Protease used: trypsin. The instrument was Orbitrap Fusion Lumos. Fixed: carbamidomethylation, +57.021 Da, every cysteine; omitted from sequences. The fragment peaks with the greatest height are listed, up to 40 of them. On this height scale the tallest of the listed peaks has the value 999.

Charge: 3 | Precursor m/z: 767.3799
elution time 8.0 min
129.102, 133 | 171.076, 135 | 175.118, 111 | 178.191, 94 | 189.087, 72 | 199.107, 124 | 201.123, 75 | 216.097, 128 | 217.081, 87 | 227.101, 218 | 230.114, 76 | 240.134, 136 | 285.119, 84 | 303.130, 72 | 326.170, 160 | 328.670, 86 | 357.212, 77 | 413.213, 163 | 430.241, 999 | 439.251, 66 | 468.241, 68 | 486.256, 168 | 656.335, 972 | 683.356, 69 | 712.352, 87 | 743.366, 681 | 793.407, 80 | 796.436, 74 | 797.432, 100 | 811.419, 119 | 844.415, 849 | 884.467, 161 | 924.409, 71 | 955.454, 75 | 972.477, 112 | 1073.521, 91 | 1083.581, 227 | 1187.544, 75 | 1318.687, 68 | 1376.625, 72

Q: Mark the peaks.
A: 175.118 [y1 +R], 430.241 [y4 +PGT], 656.335 [y6 +PE], 328.670 [y6²⁺], 743.366 [y7 +S], 844.415 [y8 +T], 972.477 [y9 +Q], 1073.521 [y10 +T], 1376.625 [y13 +STD], 357.212 [b3 +EKV], 486.256 [b4 +E], 712.352 [b6 +PE], 811.419 [b7 +V], 413.213 [y4-NH3], 955.454 [y9-NH3], 240.134 [b2-H2O], 468.241 [b4-H2O], 793.407 [b7-H2O], 171.076 [internal ST-H2O], 189.087 [internal ST], 199.107 [internal EP-CO], 201.123 [internal LS], 217.081 [internal TD], 227.101 [internal EP], 230.114 [internal TQ], 326.170 [internal VEP], 439.251 [internal PEVL]

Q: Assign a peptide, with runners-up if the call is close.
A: EKVEPEVLSTDTQTSPEPGTR
P(correct): 99%